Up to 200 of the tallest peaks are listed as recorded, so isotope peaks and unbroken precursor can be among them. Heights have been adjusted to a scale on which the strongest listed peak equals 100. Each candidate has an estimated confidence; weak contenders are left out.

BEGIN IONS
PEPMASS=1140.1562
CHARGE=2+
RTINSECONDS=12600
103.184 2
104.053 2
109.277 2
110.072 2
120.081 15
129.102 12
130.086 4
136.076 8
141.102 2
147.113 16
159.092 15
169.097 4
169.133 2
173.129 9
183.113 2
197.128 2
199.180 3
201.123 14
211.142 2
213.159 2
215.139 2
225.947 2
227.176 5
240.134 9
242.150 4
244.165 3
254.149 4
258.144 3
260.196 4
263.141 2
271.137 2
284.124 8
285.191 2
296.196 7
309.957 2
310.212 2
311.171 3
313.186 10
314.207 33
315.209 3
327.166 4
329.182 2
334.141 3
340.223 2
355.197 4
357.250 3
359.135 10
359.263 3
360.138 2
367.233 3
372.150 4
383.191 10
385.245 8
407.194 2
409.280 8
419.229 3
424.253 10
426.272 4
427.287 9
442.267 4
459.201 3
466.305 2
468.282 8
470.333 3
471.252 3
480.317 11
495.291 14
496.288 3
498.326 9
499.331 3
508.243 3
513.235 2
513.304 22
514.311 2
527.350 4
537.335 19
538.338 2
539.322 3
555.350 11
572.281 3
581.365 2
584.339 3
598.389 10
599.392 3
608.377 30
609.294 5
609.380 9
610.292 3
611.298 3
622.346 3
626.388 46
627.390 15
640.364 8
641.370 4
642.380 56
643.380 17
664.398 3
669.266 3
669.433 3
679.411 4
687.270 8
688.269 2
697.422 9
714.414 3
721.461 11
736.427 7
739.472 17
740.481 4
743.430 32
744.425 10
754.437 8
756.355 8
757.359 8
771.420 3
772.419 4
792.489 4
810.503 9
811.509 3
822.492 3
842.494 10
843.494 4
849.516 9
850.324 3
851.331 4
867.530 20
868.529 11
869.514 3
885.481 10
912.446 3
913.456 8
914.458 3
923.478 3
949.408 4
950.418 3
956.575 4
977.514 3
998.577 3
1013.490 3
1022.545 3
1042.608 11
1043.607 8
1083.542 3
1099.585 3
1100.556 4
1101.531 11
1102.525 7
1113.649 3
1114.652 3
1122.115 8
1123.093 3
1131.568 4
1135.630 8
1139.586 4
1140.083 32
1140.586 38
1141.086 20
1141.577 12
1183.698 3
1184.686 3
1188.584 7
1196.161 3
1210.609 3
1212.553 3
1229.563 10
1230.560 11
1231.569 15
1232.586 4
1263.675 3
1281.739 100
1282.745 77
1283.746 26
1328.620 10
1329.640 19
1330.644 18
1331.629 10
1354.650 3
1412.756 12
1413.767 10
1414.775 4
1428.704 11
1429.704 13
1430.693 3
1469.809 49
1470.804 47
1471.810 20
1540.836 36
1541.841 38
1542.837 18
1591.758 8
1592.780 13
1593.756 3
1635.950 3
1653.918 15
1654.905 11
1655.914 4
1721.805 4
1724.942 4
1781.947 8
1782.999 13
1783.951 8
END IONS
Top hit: SLLLAGAIAGMPAASLVTPADVIK
Confidence: 99%
Modifications: none
Molecular formula: C103H179N25O30S
Monoisotopic mass: 2278.2970 Da
Bonds covered: 19 of 23
Observed mass: 2278.298 Da
Stretches of unproven order: S1-L2, S15-L16, P19-D21
Ions assigned: 104.053 [imm(M)], 129.102 [y1-H2O], 130.086 [y1-NH3], 141.102 [int(PA-CO)], 147.113 [y1], 169.097 [int(PA)], 173.129 [a2], 183.113 [b2-H2O], 199.180 [int(LL-CO)], 201.123 [b2], 213.159 [int(LV)], 227.176 [int(LL)], 240.134 [int(PAA)], 242.150 [int(LAG)], 260.196 [y2], 284.124 [int(PAD)], 296.196 [b3-H2O], 313.186 [int(LAGA)], 314.207 [b3], 315.209 [b3 isotope], 327.166 [int(PAAS)], 359.263 [y3], 383.191 [int(PADV)], 409.280 [b4-H2O], 427.287 [b4], 470.333 [a5], 480.317 [b5-H2O], 498.326 [b5], 499.331 [b5 isotope], 527.350 [a6], 537.335 [b6-H2O], 538.338 [b6-H2O isotope], 555.350 [b6], 584.339 [y12-NH3++], 598.389 [a7], 599.392 [a7 isotope], 608.377 [b7-H2O], 609.380 [b7-H2O isotope], 626.388 [b7], 627.390 [b7 isotope], 642.380 [y6], 643.380 [y6 isotope], 721.461 [b8-H2O], 739.472 [b8], 740.481 [b8 isotope], 743.430 [y7], 792.489 [b9-H2O], 810.503 [b9], 811.509 [b9 isotope], 842.494 [y8], 843.494 [y8 isotope], 849.516 [b10-H2O], 867.530 [b10], 868.529 [b10 isotope], 998.577 [b11], 1042.608 [y10], 1043.607 [y10 isotope], 1113.649 [y11], 1114.652 [y11 isotope], 1184.686 [y12], 1281.739 [y13], 1282.745 [y13 isotope], 1283.746 [y13 2nd isotope], 1412.756 [y14], 1413.767 [y14 isotope], 1414.775 [y14 2nd isotope], 1469.809 [y15], 1470.804 [y15 isotope], 1471.810 [y15 2nd isotope], 1540.836 [y16], 1541.841 [y16 isotope], 1542.837 [y16 2nd isotope], 1653.918 [y17], 1724.942 [y18]

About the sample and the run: Taxon: Homo sapiens. Sample conditions: method: Q Exactive, LC-MS/MS. Dissociation method: HCD.